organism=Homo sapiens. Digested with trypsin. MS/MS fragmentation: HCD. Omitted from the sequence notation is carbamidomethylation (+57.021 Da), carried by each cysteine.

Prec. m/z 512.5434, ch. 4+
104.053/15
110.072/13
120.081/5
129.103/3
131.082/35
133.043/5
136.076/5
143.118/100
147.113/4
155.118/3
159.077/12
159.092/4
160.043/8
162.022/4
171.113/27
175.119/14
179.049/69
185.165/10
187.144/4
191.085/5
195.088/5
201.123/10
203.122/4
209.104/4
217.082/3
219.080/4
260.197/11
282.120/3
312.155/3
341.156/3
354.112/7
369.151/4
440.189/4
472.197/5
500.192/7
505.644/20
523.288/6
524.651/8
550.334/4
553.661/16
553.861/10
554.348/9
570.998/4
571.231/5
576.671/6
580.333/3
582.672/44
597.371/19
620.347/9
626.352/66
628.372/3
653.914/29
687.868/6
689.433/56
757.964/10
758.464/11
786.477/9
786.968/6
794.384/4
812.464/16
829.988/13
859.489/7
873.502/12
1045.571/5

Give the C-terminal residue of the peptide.
R (arginine).

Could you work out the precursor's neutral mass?
From (m/z − 1.00728) × 4 we get 2046.144 Da.

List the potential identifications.
  AVMSSGHALSPIIRPLLER (secure)

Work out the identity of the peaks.
104.053 is immonium M | 110.072 is immonium H | 143.118 is a(2) | 171.113 is b(2) | 175.119 is y(1) | 191.085 is internal-MS-CO | 195.088 is internal-GH | 201.123 is internal-LS | 209.104 is internal-HA | 219.080 is internal-MS | 282.120 is internal-SGH | 369.151 is internal-SSGH | 505.644 is y(13)^3+ | 524.651 is y(14)^3+ | 553.661 is y(15)^3+ | 553.861 is y(9)^2+ | 582.672 is y(16)^3+ | 597.371 is y(10)^2+ | 626.352 is y(17)^3+ | 653.914 is y(11)^2+ | 689.433 is y(12)^2+ | 757.964 is y(13)^2+ | 758.464 is y(13)^2+ isotope | 786.477 is y(14)^2+ | 829.988 is y(15)^2+ | 873.502 is y(16)^2+